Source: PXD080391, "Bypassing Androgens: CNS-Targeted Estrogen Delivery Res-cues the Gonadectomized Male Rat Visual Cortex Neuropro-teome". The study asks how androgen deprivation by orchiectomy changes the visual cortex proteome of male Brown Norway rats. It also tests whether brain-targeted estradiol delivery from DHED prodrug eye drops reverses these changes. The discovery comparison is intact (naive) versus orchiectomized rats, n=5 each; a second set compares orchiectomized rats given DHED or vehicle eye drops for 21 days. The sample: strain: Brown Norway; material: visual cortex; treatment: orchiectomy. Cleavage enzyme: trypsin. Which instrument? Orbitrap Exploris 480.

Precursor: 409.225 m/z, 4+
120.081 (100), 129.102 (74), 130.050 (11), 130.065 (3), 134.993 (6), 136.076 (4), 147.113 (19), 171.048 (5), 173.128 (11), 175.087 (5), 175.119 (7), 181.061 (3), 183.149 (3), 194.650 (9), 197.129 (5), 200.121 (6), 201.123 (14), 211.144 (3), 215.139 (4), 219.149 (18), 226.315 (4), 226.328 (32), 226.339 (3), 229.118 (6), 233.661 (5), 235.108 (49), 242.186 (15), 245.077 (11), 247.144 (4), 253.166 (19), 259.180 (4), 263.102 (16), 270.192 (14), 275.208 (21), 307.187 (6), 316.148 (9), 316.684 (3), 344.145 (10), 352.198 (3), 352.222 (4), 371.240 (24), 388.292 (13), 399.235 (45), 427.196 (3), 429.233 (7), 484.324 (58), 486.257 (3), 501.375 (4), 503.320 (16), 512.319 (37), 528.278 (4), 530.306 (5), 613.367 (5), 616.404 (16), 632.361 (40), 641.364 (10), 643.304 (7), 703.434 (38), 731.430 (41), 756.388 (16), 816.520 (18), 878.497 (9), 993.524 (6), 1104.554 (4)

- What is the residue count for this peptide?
  13 residues.

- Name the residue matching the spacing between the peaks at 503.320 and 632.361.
  The gap equals 129.041 and corresponds to glutamate (E), which has a residue mass of 129.043.

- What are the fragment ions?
  120.08 F immonium, 129.10 y1-H2O, 147.11 y1, 194.65 y3++, 200.12 b3++, 201.12 int. VE-CO, 219.15 int. FV-CO, 229.12 int. VE, 235.11 int. DF-CO, 242.19 int. LK, 245.08 int. ED, 247.14 int. FV, 253.17 b2-NH3, 263.10 int. DF, 270.19 b2, 275.21 y2, 316.68 y5++, 344.15 int. VED, 371.24 a3, 388.29 y3, 399.24 b3, 484.32 a4, 486.26 int. EDLK, 503.32 y4, 512.32 b4, 528.28 int. RELE, 613.37 a5, 632.36 y5, 641.36 b5, 731.43 y6, 756.39 b6, 878.50 y7, 993.52 y8, 1104.55 y9-H2O

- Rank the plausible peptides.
  LRELEDFVEDLKK (prob. 99%)

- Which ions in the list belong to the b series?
  b2, b3, b4, b5 and b6.